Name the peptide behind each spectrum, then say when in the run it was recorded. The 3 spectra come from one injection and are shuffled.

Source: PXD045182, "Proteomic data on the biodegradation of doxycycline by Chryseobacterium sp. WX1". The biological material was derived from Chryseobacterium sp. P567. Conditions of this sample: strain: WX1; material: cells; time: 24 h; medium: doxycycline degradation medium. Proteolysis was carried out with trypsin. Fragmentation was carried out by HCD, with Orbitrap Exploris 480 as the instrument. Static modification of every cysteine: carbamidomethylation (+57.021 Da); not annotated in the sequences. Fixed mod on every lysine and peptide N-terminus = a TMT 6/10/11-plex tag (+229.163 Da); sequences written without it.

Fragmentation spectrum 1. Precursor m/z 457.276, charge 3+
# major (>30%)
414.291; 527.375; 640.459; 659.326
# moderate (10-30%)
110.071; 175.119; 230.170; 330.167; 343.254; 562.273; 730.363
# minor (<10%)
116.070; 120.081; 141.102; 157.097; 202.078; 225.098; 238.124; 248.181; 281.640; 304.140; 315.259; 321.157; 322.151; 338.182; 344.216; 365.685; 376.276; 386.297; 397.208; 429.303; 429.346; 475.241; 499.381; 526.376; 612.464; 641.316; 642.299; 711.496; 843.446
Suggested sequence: LAIIAPSHYR [high]
Identified fragments:
110.071 H immonium
175.119 y1
225.098 SH internal
230.170 tag ion
238.124 y3^2
281.640 y4^2
304.140 PSH-H2O internal
315.259 a1
321.157 y2-NH3
322.151 PSH internal
330.167 y5^2
338.182 y2
343.254 b1
365.685 y6^2
386.297 a2
414.291 b2
475.241 y3
499.381 a3
527.375 b3
562.273 y4
612.464 a4
640.459 b4
641.316 y5-H2O
642.299 y5-NH3
659.326 y5
711.496 b5
730.363 y6
843.446 y7
Eluted at 28.6 min

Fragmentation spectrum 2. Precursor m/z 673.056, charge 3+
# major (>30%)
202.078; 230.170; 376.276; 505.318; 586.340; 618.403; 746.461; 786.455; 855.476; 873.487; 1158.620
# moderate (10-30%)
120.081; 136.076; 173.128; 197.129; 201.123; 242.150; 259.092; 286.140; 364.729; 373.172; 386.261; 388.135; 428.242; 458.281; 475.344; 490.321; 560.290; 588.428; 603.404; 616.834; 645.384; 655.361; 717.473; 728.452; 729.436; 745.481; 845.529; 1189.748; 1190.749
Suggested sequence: IN(+0.98)QSLSLGDIQLEK [high]
Identified fragments:
173.128 SL-CO internal
201.123 SL internal
230.170 tag ion
242.150 IQ internal
286.140 LGD internal
364.729 y4-H2O^2
373.172 SLGD internal
376.276 y1
458.281 b2
505.318 y2
586.340 b3
618.403 y3
655.361 b4-H2O
728.452 y4-H2O
729.436 y4-NH3
746.461 y4
786.455 b5
855.476 b6-H2O
873.487 b6
1158.620 b9
Eluted at 39.7 min

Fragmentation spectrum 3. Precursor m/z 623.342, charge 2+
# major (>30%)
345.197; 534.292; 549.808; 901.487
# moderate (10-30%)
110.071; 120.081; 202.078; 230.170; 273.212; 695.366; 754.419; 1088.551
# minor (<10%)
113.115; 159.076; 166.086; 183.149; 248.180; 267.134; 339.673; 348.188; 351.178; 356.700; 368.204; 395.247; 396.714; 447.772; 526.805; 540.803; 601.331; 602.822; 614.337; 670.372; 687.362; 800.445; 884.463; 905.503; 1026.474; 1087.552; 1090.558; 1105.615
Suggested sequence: DPNRPIGTF [fairly high]
Identified fragments:
120.081 F immonium
159.076 GT internal
166.086 y1
230.170 tag ion
267.134 y2
345.197 b1
348.188 b4-NH3^2
356.700 b4^2
368.204 PNR internal
396.714 b5-NH3^2
534.292 y5
540.803 b8^2
614.337 precursor-H2O^2
695.366 b4-NH3
884.463 y8-NH3
901.487 y8
905.503 b6-NH3
Eluted at 24.6 min